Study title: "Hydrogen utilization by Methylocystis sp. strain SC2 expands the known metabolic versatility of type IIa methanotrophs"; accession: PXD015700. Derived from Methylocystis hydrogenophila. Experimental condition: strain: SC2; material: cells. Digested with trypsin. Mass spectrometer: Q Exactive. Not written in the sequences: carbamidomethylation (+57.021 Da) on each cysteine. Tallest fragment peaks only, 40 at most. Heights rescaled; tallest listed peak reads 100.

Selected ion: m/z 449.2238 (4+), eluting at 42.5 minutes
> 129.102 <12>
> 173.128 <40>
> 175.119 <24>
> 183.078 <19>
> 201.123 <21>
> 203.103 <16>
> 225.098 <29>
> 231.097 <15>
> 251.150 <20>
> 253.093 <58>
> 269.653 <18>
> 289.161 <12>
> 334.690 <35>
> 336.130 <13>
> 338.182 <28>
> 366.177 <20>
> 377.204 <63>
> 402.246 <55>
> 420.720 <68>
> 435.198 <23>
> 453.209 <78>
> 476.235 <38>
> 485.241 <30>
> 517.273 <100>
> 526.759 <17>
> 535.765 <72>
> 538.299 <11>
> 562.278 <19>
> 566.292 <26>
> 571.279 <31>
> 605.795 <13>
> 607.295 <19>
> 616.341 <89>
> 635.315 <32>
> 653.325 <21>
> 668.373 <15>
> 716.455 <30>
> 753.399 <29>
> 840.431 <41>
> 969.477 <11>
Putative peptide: SLHDLSATESHVDLNR - high
Formula: C74H120N24O28; Calculated monoisotopic mass: 1792.8704 Da; Explained intensity: 88%; Bond coverage: 14 of 15; Residues whose order the peaks leave open: S1-L2
Fragment ions: 173.128 a(2) | 175.119 y(1) | 201.123 b(2) | 203.103 internal-TE-CO | 225.098 internal-SH | 231.097 internal-TE | 251.150 internal-LH | 253.093 internal-HD | 289.161 y(2) | 338.182 b(3) | 366.177 internal-LHD | 377.204 y(6)^2 | 402.246 y(3) | 420.720 y(7)^2 | 435.198 b(4)-H2O | 453.209 b(4) | 476.235 y(8)-H2O^2 | 485.241 y(8)^2 | 517.273 y(4) | 526.759 y(9)-H2O^2 | 535.765 y(9)^2 | 538.299 a(5) | 562.278 y(10)-H2O^2 | 566.292 b(5) | 571.279 y(10)^2 | 605.795 y(11)-H2O^2 | 616.341 y(5) | 635.315 b(6)-H2O | 653.325 b(6) | 753.399 y(6) | 840.431 y(7) | 969.477 y(8)